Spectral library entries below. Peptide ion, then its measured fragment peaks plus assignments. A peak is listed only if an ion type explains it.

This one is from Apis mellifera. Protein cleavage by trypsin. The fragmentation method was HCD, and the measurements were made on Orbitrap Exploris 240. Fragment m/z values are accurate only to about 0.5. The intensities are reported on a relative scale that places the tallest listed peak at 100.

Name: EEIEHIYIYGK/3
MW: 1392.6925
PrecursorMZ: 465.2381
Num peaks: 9
129.20 65 y1-H2O
136.17 100 imm Y
147.14 48 y1
186.20 26 y2-H2O
204.17 60 y2
231.20 19 a2
367.26 52 y3
480.35 15 y4
643.40 13 y5
Certainty: 0.98

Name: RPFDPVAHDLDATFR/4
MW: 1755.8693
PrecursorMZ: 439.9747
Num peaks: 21
175.25 57 y1
201.22 32 b3(2+)
237.20 22 b2-NH3
254.22 93 b2
305.24 20 y2-NH3 or y5(2+)
322.26 54 y2
373.26 39 a3
383.26 23 b3-H2O or b7-H2O(2+)
401.29 59 b3
405.24 23 y3-H2O
422.22 40 b11(3+)
423.23 62 y3
494.33 58 y4
516.33 100 b4
517.33 34 b4 M+1
609.36 27 y5
613.40 19 b5
722.48 27 y6
783.47 20 b7
837.47 48 y7
838.48 25 y7 M+1
Certainty: 0.99

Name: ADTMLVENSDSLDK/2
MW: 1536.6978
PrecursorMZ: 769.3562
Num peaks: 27
129.19 19 y1-H2O
147.21 20 y1
159.17 10 a2
187.18 35 b2
244.20 20 y2-H2O
262.22 30 y2
270.18 59 b3-H2O
288.20 100 b3
375.26 20 y3
391.22 11 a4
401.24 33 b4-H2O
419.20 19 b4
462.35 42 y4
504.30 9 a5
514.30 10 b5-H2O
532.30 14 b5
577.31 18 y5
664.39 24 y6
778.48 35 y7
779.47 13 y7 M+1
889.52 17 y8-H2O
907.50 58 y8
908.48 21 y8 M+1
1006.52 80 y9
1007.52 27 y9 M+1
1119.69 34 y10
1120.64 22 y10 M+1
Certainty: 0.99

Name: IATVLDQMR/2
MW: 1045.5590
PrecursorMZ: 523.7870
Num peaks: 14
157.20 68 a2 or y1-H2O
175.21 33 y1
185.17 68 b2
268.20 31 b3-H2O
286.23 24 b3
434.32 58 y3
549.35 45 y4
662.40 100 y5
663.35 31 y5 M+1
761.44 27 y6
862.54 64 y7
863.61 25 y7 M+1
933.58 43 y8
934.65 23 y8 M+1
Certainty: 0.99

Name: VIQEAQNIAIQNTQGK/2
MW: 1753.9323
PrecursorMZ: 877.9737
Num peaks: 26
185.20 82 a2
204.19 37 y2
213.25 49 b2
314.20 28 y3-H2O
332.25 25 y3
341.30 53 b3
433.27 39 y4
442.27 16 a4
470.34 30 b4
541.31 15 b5
547.37 49 y5
548.29 14 y5 M+1
657.43 16 y6-H2O
658.41 44 y6-NH3
675.42 58 y6
676.43 14 y6 M+1
788.55 48 y7
789.48 15 y7 M+1
842.53 15 y8-NH3
859.56 100 y8
860.51 34 y8 M+1
972.61 24 y9
1086.68 30 y10
1214.80 14 y11
1285.87 20 y12
1286.84 13 y12 M+1
Certainty: 0.99

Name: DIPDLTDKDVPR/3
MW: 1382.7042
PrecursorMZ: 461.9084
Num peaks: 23
175.24 9 y1
201.21 100 a2
229.17 8 b2
272.23 16 y2
326.24 8 b3
371.29 25 y3
372.28 5 y3 M+1
415.79 3 y7(2+)
472.32 3 y8(2+)
486.34 13 y4
487.35 3 y4 M+1
529.79 4 y9(2+)
578.31 3 y10(2+)
614.47 14 y5
615.42 5 y5 M+1
729.49 10 y6
730.45 4 y6 M+1
830.58 13 y7
831.50 8 y7 M+1
943.62 7 y8
944.70 3 y8 M+1
1058.64 6 y9
1059.65 4 y9 M+1
Certainty: 0.99